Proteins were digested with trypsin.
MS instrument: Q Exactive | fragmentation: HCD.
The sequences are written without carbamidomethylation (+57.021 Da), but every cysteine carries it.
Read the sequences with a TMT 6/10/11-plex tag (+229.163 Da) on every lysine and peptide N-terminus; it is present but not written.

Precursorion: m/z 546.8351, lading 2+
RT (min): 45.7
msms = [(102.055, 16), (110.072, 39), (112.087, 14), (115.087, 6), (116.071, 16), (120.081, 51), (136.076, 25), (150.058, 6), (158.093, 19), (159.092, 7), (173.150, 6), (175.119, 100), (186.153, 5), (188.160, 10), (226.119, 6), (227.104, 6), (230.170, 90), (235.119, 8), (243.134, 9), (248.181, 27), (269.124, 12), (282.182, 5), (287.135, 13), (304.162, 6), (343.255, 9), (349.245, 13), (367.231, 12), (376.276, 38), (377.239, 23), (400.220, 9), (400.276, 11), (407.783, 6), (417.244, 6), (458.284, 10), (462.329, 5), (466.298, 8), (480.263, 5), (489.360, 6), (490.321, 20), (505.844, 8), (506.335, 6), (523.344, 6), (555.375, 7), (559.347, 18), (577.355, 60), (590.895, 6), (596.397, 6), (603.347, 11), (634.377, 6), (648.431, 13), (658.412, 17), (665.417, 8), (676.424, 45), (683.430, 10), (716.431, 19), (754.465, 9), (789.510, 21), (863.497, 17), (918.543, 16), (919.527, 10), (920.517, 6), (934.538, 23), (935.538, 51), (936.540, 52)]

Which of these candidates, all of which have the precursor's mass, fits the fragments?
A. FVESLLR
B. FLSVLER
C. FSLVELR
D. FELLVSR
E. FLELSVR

Pick B, FLSVLER. In terms of matched b and y ions, the counts are 4 for A, 11 for B, 7 for C, 4 for D and 6 for E.

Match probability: 0.99
Labelled peaks: 175.119 y1; 304.162 y2; 417.244 y3; 603.347 y5; 716.431 y6; 377.239 b1; 490.321 b2; 577.355 b3; 676.424 b4; 789.510 b5; 918.543 b6; 158.093 y1-NH3; 287.135 y2-NH3; 400.220 y3-NH3; 559.347 b3-H2O; 658.412 b4-H2O; 349.245 a1; 462.329 a2; 648.431 a4; 243.134 internal LE; 102.055 imm(E); 112.087 imm(R-NH3); 120.081 imm(F); 230.170 tag ion